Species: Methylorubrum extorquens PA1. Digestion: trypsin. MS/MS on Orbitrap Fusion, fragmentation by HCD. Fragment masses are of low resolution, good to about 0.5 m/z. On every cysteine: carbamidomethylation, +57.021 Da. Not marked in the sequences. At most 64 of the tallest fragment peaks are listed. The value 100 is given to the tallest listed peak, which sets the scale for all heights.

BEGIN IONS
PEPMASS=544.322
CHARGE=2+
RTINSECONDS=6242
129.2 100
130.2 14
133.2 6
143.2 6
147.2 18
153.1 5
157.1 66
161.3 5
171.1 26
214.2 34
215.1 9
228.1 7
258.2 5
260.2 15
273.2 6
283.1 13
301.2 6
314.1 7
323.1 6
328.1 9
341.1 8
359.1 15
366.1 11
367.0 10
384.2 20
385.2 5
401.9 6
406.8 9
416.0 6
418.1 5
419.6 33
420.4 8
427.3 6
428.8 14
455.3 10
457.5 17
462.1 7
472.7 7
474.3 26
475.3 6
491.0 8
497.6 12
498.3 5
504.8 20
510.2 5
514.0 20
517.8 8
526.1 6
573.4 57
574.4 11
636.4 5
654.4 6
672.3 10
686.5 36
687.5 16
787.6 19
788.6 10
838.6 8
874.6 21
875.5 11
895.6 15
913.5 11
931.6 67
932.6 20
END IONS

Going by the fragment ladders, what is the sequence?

The precursor sits at m/z 544.322 with charge 2+, so the neutral mass is 1086.629 Da.

From the C-terminus, the y series, with water plus one proton (19.018) as its origin:
y1 147.2: +128.2 = K/Q
y2 260.2: +113.0 = L/I
y4 474.3: +214.1 = possibly D + V, or L/I + T (order not shown)
y5 573.4: +99.1 = V
y6 686.5: +113.1 = L/I
y7 787.6: +101.1 = T
y8 874.6: +87.0 = S
y9 931.6: +57.0 = G
From: last y ion; to: whole peptide (MH+); difference: 156.0 = possibly R, or G + V (order not shown)

b ions, from the N-terminus, starting at a proton (1.007):
b(n) 157.1: +156.1 = possibly R, or G + V (order not shown)
b(n) 214.2: +57.1 = G
b(n) 301.2: +87.0 = S

That gives <gap 156.1>GSTLV<gap 214.1>L(K/Q); these steps do not settle the rest. L = Leu or Ile.

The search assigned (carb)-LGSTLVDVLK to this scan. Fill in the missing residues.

156.1: (carb)-L, 156.090 by calculation
214.1: DV, 214.095 by calculation
Calculated mass 1086.628 Da; observed 1086.629 Da.

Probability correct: 90%
Fragment annotation: a1 129.2 | y1 147.2 | b1 157.1 | b2 214.2 | y2 260.2 | a3 273.2 | b3-H2O 283.1 | b3 301.2 | b4-H2O 384.2 | b4-H2O isotope 385.2 | y4 474.3 | y4 isotope 475.3 | y5 573.4 | y5 isotope 574.4 | y6 686.5 | y6 isotope 687.5 | y7 787.6 | y7 isotope 788.6 | y8 874.6 | y8 isotope 875.5 | y9-H2O or a9 913.5 | y9 931.6 | y9 isotope 932.6